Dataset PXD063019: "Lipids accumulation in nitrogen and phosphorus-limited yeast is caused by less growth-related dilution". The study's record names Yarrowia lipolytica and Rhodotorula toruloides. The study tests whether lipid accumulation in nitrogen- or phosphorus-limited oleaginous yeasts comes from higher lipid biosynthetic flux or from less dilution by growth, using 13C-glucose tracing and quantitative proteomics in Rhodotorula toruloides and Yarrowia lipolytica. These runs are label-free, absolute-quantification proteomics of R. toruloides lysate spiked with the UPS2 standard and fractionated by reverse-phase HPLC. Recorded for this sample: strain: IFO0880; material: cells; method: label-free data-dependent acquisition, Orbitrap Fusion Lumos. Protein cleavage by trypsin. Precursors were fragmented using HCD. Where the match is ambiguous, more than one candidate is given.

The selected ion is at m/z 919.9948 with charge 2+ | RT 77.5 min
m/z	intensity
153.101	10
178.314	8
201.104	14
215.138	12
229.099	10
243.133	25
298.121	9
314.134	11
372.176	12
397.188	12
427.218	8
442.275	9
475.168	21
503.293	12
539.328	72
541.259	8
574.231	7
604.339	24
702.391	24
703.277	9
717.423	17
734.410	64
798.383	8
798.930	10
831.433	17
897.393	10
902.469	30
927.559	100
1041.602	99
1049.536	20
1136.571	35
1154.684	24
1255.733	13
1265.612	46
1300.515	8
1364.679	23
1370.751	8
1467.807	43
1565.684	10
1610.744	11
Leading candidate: LEEPDTINPLLTSIQR (prob. 0.99)
Mods: none | Chemical formula: C80H135N21O28 | Precursor mass error: -1.9 ppm | Intensity explained: 55% | Cleavages seen: 10 of 15 | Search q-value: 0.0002
Ion assignments: y4+ at 503.293, y5+ at 604.339, y6+ at 717.423, y8+ at 927.559, y9+ at 1041.602, y10+ at 1154.684, y11+ at 1255.733, y12+ at 1370.751, y13+ at 1467.807, y13++ at 734.410, y14++ at 798.930, b2+ at 243.133, b3+ at 372.176, b7+ at 798.383, a2+ at 215.138, PDT internal at 314.134, PDTI internal at 427.218, PDTIN internal at 541.259